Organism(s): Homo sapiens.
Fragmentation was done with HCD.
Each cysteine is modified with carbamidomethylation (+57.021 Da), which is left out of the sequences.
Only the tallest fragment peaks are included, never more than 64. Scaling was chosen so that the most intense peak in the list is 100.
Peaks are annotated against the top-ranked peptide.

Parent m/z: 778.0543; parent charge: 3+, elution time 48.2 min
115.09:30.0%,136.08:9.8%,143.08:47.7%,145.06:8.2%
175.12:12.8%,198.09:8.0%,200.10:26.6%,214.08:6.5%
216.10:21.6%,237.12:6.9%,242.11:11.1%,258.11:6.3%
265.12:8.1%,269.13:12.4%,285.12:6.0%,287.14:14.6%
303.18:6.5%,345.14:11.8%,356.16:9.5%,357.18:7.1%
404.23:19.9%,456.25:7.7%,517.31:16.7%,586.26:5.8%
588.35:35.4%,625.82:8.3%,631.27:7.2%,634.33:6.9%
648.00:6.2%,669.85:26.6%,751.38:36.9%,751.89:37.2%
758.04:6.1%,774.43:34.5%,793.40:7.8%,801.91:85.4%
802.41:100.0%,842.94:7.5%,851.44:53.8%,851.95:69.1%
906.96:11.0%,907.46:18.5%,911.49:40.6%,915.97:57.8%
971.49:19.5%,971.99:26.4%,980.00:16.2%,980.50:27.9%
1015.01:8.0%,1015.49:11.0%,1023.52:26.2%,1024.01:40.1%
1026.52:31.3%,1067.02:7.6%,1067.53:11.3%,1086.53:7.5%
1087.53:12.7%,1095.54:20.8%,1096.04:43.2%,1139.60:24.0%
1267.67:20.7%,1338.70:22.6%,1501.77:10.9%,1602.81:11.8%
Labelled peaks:
  802.41 y13²⁺ iso1
  801.91 y13²⁺
  851.95 y14²⁺ iso1
  915.97 y15²⁺
  851.44 y14²⁺
  143.08 b2
  1096.04 y19²⁺ iso1
  911.49 y7
  1024.01 y17²⁺ iso1
  751.89 y12²⁺ iso1
  751.38 y12²⁺
  588.35 y5
  774.43 y6
  1026.52 y8
  115.09 a2
  980.50 y16²⁺ iso1
  669.85 y11²⁺
  200.10 b3
  971.99 y16-NH3²⁺ iso1
  1023.52 y17²⁺
  1139.60 y9
  1338.70 y11
  216.10 SQ internal
  1095.54 y19²⁺
  1267.67 y10
  404.23 y3
  971.49 y16-NH3²⁺
  907.46 y15-NH3²⁺
  517.31 y4
  980.00 y16²⁺
  287.14 b4
  175.12 y1
  269.13 b4-H2O
  1602.81 y13
  345.14 SQE internal
  1067.53 y18²⁺ iso1
  1015.49 b19²⁺
  906.96 y15-H2O²⁺
  1501.77 y12
  136.08 imm. Y
  356.16 b5-H2O
  625.82 y10-NH3²⁺
  145.06 GS internal
  265.12 TY internal
  198.09 SQ-H2O internal
  1015.01 y17-NH3²⁺
  793.40 y13-NH3²⁺
  456.25 y7²⁺
  1067.02 y18²⁺
  1086.53 y19-H2O²⁺
  631.27 b7
  357.18 QEV internal
  634.33 y10²⁺
  237.12 TY-CO internal
  303.18 y2
  258.11 QE internal
Best hit: AAGSSQEVTYAQLDHWALTQR [0.99]
Modified residues: none; Chemical formula: C101H154N30O34; Calculated monoisotopic mass: 2331.1244 Da; Bonds covered: 19 of 20; Measured neutral mass: 2331.141 Da; Order not shown by the fragments: none